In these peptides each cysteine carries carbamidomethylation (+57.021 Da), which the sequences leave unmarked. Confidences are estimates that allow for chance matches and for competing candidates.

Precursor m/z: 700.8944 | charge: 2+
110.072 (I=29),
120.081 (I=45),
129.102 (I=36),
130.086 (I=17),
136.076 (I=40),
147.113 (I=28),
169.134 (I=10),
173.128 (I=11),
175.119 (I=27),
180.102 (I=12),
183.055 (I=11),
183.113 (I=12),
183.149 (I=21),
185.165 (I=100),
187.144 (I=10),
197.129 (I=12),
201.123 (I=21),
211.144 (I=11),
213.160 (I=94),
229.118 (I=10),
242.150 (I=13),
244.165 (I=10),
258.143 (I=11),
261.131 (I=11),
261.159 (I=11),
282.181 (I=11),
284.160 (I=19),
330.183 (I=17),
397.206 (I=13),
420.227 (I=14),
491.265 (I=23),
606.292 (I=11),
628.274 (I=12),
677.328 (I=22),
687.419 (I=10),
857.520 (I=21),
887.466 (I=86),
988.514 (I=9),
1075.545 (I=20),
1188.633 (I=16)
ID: IVLSTPLADACIK
Certainty: 99%
Alternatives: n/a
Modifications: only the fixed ones
Formula: C62H109N15O19S
Calculated monoisotopic mass: 1399.7745 Da
Error: -0.2 ppm
Backbone bonds with an ion: 9 of 12
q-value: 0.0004
Neutral mass: 1399.774 Da
Order not shown by the fragments: I1-V2, P6-L7, C11-I12
Fragment matches: {"y1-H2O": 129.102, "y1-NH3": 130.086, "y1": 147.113, "int. LS-CO": 173.128, "int. LS-H2O": 183.113, "int. PL-CO": 183.149, "a2": 185.165, "int. LS": 201.123, "int. PL": 211.144, "b2": 213.160, "int. PLA": 282.181, "int. PLAD": 397.206, "y3": 420.227, "y4": 491.265, "y5": 606.292, "int. PLADAC": 628.274, "y6": 677.328, "y8": 887.466, "y9": 988.514, "y10": 1075.545, "y11": 1188.633}

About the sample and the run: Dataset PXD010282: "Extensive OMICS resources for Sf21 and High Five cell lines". Species in the dataset: Spodoptera frugiperda and Trichoplusia ni. Proteins were subjected to digestion with trypsin. These are deconvoluted peaks, so an ion of higher charge, the precursor included, can appear at its 1+ m/z.